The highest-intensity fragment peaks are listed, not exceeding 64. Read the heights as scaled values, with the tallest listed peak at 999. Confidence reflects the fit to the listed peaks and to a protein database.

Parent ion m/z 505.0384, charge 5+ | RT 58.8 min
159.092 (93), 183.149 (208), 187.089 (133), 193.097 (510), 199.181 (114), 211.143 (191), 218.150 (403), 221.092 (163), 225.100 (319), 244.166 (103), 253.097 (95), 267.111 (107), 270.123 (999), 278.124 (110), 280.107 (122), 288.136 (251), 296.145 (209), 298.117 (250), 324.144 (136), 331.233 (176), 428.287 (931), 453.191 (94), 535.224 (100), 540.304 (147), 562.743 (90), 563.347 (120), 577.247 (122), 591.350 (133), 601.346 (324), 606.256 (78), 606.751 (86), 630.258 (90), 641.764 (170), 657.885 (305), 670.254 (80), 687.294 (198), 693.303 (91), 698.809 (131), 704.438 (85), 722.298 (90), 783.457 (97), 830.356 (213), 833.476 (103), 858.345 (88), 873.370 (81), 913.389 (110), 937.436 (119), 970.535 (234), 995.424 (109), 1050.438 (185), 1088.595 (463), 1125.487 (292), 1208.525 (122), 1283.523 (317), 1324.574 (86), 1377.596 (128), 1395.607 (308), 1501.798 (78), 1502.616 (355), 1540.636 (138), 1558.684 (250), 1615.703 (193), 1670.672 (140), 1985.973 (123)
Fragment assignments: 218.150 is y2 | 331.233 is y3 | 428.287 is y4 | 591.350 is y5 | 704.438 is y6 | 833.476 is y7 | 970.535 is y8 | 1985.973 is y17 | 298.117 is b2-H2O | 288.136 is a2 | 453.191 is int EHW | 159.092 is imm. W
Candidate: EWGYASHNGPEHWHELYPIAK, very likely
PTMs: none
Precursor error: -2.2 ppm
Protein's organism: Rattus norvegicus
Observed mass: 2520.156 Da

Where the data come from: Species sampled: Rattus norvegicus. The sample: strain: Sprague-Dawley; material: liver tissue. Proteins were cut into peptides with trypsin. Data acquired on impact II.